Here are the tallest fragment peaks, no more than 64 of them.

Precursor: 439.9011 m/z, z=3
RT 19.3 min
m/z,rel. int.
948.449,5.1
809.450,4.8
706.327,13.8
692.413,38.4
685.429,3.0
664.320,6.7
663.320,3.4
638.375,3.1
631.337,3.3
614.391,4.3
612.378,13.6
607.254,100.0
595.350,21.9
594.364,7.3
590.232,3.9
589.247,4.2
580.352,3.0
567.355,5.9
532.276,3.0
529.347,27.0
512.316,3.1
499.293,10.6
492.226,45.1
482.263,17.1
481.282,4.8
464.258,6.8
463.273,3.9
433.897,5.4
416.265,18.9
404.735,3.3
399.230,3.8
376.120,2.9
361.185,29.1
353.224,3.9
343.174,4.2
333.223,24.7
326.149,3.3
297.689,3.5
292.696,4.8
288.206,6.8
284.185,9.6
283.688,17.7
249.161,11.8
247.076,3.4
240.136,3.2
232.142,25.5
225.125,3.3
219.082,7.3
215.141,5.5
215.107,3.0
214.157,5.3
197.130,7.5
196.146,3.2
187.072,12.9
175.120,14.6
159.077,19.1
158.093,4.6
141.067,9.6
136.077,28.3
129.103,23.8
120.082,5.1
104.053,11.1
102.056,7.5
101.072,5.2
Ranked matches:
- QLKEIVDMEGR [0.99]
Modifications: none
Elemental formula: C55H96N16O19S
Calculated mass: 1316.6758 Da
Mass error: +4.3 ppm
Bonds covered: 8 of 10
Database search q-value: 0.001
From protein: Carbamoyl phosphate synthase large chain (carB, A0A4P6HKI8)
Residues: 463-473
Neutral mass: 1316.681 Da
Explained peaks:
101.072 a1+
102.056 imm. E
104.053 imm. M
158.093 y1-NH3+
159.077 EG-CO internal
175.120 y1+
187.072 EG internal
214.157 a2+
219.082 DM-CO internal
225.125 b2-NH3+
232.142 y2+
247.076 DM internal
297.689 b5-H2O++
343.174 y3-H2O+
353.224 b3-NH3+
361.185 y3+
376.120 DME internal
404.735 b7-H2O++
433.897 prec-H2O+++
481.282 b4-H2O+
482.263 b4-NH3+
492.226 y4+
499.293 b4+
589.247 y5-H2O+
590.232 y5-NH3+
594.364 b5-H2O+
595.350 b5-NH3+
607.254 y5+
612.378 b5+
706.327 y6+
809.450 b7-NH3+
948.449 y8+

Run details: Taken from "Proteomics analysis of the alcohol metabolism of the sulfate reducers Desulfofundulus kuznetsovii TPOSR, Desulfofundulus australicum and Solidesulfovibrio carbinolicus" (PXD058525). Recorded for this sample: material: cells; genotype: wild type; treatment: electron donor: ethanol; dose: 20 mM; medium: sulfate basal medium with cobalt and vitamin B12; time: mid-exponential phase. For digestion, trypsin was used. Mass spectrometer: Orbitrap Exploris 480. Fragmentation method: HCD.